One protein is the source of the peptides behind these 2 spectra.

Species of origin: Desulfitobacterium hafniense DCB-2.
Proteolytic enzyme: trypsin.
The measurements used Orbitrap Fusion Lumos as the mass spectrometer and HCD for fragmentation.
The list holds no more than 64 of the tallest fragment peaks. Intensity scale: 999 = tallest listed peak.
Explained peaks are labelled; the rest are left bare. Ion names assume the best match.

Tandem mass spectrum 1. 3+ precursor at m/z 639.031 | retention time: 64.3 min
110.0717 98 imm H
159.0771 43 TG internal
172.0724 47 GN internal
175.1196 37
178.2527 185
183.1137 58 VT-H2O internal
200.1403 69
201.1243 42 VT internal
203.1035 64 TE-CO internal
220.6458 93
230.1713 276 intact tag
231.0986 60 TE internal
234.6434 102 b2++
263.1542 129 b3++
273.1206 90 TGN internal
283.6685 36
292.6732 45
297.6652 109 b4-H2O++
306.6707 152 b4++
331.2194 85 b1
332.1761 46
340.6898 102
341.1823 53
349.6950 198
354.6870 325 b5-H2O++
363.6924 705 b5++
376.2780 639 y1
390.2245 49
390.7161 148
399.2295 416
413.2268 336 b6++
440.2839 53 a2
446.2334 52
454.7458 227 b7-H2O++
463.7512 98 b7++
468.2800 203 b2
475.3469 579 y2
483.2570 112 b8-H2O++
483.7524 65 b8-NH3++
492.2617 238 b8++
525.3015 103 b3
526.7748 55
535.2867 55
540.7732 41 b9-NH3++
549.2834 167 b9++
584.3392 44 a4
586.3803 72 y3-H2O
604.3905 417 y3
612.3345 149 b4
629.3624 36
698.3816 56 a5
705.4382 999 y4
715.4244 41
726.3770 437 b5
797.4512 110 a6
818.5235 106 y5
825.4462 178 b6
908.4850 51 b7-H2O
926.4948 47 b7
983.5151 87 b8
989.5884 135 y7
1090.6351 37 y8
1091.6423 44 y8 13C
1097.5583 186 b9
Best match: [+229.1629]-THGSNVTGNITEVK[+229.1629] (high, 99%)

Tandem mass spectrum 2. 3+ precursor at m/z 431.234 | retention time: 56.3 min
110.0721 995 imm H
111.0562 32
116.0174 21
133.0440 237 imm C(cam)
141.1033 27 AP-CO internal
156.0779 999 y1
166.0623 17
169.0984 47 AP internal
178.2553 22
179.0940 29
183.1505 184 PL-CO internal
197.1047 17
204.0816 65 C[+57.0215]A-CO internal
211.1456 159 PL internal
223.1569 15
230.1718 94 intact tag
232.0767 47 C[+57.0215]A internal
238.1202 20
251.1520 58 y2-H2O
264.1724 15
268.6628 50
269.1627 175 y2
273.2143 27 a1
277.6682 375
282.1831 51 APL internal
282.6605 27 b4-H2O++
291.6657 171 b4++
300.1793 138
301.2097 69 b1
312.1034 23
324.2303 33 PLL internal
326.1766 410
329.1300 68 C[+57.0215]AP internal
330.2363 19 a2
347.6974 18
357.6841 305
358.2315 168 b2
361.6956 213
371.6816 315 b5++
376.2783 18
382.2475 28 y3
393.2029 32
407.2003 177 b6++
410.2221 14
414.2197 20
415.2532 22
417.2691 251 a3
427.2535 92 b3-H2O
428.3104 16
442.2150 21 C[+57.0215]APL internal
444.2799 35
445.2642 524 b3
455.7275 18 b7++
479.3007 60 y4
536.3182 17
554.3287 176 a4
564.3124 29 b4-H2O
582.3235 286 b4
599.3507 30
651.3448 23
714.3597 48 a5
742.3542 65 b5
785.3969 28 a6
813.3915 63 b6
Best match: [+229.1629]-AGSHC[+57.0215]APLLH (high, 99%)

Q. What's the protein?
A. cysteine desulfurase (Dhaf_3910, B8FSD7).

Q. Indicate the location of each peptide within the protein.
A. THGSNVTGNITEVK (140-153), AGSHCAPLLH (327-336).

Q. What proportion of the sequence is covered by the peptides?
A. Sequence coverage is 6% (24 of 376 residues).